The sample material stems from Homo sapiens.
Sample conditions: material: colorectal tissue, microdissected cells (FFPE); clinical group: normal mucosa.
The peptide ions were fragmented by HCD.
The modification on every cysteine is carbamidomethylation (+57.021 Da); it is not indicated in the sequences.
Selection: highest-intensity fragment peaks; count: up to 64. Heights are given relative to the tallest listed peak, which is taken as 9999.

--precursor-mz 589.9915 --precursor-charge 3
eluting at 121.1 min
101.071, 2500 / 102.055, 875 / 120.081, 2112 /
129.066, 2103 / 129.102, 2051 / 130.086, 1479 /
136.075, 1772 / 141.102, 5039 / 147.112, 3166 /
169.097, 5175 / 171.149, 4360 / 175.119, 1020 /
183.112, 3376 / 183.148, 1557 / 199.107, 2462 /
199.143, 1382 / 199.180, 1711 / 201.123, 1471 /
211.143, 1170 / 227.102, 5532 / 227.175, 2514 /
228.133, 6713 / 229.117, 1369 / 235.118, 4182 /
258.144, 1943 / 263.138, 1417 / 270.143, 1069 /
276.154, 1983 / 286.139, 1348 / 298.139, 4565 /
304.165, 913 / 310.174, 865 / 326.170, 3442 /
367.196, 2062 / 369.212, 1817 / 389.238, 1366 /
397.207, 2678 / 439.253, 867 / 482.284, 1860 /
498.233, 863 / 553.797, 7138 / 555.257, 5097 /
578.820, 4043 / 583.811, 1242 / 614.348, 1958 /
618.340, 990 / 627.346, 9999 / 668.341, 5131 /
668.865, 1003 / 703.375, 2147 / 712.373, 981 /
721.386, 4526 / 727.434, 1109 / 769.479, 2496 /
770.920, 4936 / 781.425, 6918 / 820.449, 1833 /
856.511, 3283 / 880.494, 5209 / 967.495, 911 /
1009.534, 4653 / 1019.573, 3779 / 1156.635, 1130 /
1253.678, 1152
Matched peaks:
y1 147.112
y2 276.154
y3 389.238
y7 769.479
y8 856.511
y9 1019.573
y10 1156.635
y10++ 578.820
y11 1253.678
y11++ 627.346
y13++ 721.386
y14++ 770.920
y15++ 820.449
b2 129.066
b3 228.133
y1-H2O 129.102
y1-NH3 130.086
y2-H2O 258.144
y11-H2O++ 618.340
y12-H2O++ 668.865
y13-H2O++ 712.373
a2 101.071
internal STP 286.139
imm(E) 102.055
imm(Y) 136.075
Assignment: GAVVSTPHYSPGLLIEK
Confidence in the match: confident
Mods: none; Molecular formula: C81H130N20O24; Monoisotopic mass: 1766.9567 Da; Share of listed intensity explained: 38%; Bonds covered: 11 of 16; Protein match: Mucin-2 (MUC2, Q02817); Organism: Homo sapiens; Order not fixed by the main ion series: G1-A2, S5-T6, P11-L14